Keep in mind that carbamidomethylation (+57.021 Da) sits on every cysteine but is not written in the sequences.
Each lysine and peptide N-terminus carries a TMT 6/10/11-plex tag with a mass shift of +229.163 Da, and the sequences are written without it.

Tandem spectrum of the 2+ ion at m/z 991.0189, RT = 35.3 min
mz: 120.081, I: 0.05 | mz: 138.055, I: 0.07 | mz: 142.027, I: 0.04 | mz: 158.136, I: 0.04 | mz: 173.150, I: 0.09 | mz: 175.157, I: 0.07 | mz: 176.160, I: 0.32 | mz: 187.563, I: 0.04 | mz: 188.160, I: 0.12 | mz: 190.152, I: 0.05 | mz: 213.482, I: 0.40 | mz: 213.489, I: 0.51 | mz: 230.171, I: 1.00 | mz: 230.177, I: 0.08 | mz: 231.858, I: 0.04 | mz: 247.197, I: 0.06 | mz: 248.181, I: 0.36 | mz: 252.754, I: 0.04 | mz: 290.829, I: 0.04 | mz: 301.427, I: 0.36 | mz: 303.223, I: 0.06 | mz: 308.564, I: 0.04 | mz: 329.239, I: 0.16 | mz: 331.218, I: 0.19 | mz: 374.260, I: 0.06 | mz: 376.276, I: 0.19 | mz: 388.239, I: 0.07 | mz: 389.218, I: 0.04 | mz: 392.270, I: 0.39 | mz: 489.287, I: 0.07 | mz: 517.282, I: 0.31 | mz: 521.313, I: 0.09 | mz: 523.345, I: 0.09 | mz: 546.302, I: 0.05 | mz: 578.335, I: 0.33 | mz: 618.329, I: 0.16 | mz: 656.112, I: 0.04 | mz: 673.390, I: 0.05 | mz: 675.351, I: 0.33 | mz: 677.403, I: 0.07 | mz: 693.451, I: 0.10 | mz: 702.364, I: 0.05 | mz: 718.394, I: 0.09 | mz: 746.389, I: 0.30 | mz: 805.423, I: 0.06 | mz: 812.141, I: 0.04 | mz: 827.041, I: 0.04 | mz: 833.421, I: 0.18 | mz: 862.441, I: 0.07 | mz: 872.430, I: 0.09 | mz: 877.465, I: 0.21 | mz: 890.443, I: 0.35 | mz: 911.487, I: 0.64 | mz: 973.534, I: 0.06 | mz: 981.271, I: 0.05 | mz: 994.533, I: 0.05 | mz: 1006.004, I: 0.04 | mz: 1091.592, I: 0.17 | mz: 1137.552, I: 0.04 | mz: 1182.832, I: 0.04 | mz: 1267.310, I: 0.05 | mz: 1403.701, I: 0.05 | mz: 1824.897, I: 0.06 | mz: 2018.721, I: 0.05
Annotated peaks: no ion series assigned
Candidate peptides: no confident match
Precursor neutral mass: 1980.023 Da

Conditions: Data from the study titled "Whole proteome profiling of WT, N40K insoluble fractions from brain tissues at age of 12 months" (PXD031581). Sample source (organism): Mus musculus. The proteins underwent trypsin digestion. Instrument: Q Exactive HF (fragmentation by HCD).